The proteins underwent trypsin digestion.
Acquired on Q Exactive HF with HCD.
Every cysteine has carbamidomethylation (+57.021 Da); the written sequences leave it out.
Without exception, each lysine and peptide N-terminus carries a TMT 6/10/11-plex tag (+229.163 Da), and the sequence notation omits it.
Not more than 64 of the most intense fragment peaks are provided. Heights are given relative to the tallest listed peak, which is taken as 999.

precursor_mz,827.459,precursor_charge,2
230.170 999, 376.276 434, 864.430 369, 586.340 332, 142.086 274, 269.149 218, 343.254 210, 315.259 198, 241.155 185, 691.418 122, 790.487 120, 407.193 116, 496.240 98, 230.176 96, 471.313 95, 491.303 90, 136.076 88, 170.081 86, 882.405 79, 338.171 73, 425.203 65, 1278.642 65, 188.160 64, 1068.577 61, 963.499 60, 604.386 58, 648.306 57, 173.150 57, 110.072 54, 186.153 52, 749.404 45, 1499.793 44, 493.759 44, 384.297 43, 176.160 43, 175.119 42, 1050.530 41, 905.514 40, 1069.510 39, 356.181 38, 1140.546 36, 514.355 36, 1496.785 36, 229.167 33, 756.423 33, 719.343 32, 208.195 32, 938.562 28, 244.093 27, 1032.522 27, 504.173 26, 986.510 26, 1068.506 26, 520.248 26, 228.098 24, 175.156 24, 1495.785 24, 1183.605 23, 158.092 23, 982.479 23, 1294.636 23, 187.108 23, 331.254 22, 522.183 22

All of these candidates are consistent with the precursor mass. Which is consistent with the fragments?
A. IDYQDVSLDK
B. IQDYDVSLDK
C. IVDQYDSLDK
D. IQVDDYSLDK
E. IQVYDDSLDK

B - IQDYDVSLDK.

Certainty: very strong
What each peak is:
- 136.076: immonium Y
- 187.108: int. VS
- 230.170: tag ion
- 244.093: int. QD
- 315.259: a1
- 343.254: b1
- 376.276: y1
- 471.313: b2
- 491.303: y2
- 522.183: int. QDYD
- 586.340: b3
- 604.386: y3
- 691.418: y4
- 749.404: b4
- 790.487: y5
- 864.430: b5
- 905.514: y6
- 963.499: b6
- 1032.522: b7-18
- 1050.530: b7
- 1068.577: y7
- 1183.605: y8
- 1278.642: b9
- 1294.636: y9-17